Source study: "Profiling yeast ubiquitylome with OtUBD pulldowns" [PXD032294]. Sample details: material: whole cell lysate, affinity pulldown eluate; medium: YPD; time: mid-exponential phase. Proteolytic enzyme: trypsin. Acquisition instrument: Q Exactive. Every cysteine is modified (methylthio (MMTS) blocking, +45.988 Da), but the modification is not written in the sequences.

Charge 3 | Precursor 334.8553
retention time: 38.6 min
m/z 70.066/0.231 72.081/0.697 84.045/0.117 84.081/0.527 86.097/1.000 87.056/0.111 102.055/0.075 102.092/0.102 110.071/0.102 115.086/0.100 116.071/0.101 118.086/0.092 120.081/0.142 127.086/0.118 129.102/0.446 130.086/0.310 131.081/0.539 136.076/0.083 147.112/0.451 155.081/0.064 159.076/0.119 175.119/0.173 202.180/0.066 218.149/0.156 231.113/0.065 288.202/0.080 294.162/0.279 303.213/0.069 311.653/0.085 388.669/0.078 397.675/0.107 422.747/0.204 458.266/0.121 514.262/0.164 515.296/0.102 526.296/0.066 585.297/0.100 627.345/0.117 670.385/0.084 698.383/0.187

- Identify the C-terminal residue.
  The residue is lysine (K).

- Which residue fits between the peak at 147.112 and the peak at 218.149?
  A gap of 71.037 fits alanine (A), residue mass 71.037.

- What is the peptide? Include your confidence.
  * SAIRDEIAK | 0.90

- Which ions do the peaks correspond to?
  86.097	immonium L/I
131.081	a2
84.081	immonium K-17
147.112	y1
129.102	y1-18
130.086	y1-17
422.747	y7^2+
514.262	internal IRDE
218.149	y2
458.266	y8^2+
159.076	b2
84.045	immonium E-18
102.055	immonium E

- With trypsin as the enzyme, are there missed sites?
  Missed cleavages: 1; C-terminal to R4.

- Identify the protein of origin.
  26S proteasome regulatory subunit RPN12 (RPN12, P32496), residues 183 to 191.

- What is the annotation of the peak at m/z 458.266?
  The ion observed at m/z 458.266 is y8^2+. It represents the last 8 residues (AIRDEIAK), charge 2+.